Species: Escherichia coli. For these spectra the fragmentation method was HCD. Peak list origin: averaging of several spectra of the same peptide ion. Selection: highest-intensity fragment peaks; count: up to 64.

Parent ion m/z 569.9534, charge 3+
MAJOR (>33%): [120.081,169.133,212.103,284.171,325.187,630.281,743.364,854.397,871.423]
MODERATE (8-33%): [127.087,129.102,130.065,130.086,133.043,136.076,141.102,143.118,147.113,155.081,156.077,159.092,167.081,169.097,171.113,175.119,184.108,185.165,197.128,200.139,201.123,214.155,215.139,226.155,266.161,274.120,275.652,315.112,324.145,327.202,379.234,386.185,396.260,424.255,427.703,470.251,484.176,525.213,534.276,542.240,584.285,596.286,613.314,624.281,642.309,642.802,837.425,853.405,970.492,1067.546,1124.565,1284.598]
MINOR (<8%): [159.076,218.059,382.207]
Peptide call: PNLVC[+57.0215]GPVQIC[+57.0215]WHK
Certainty: secure, 99%
Alternative assignments: none
Modified residues: carbamidomethylation on C5 and carbamidomethylation on C11
Intensity explained: 71%
Backbone bonds with an ion: 12 of 13
Order taken from the database: P1-N2
Fragment assignments:
| m/z | ion |
|---|---|
| 212.103 | b2 |
| 325.187 | b3 |
| 743.364 | y5 |
| 630.281 | y4 |
| 854.397 | y6-NH3 |
| 871.423 | y6 |
| 284.171 | y2 |
| 169.133 | int. PV-CO |
| 159.092 | immonium W |
| 624.281 | b6-NH3 |
| 147.113 | y1 |
| 470.251 | y3 |
| 424.255 | b4 |
| 266.161 | y2-H2O |
| 642.802 | y10++ |
| 1124.565 | y9 |
| 129.102 | y1-H2O |
| 133.043 | immonium C(cam) |
| 197.128 | int. PV |
| 130.086 | y1-NH3 |
| 970.492 | y7 |
| 1284.598 | y10 |
| 1067.546 | y8 |
| 324.145 | int. WH |
| 184.108 | a2 |
| 427.703 | y6-NH3++ |
| 837.425 | b8 |
| 155.081 | int. GP |
| 534.276 | y8++ |
| 327.202 | int. NLV |
| 484.176 | int. C[+57.0215]WH |
| 274.120 | int. IC[+57.0215] |
| 584.285 | b5 |
| 396.260 | a4 |
| 127.087 | int. GP-CO |
| 315.112 | int. C[+57.0215]GP |
| 382.207 | int. GPVQ |
| 218.059 | int. C[+57.0215]G |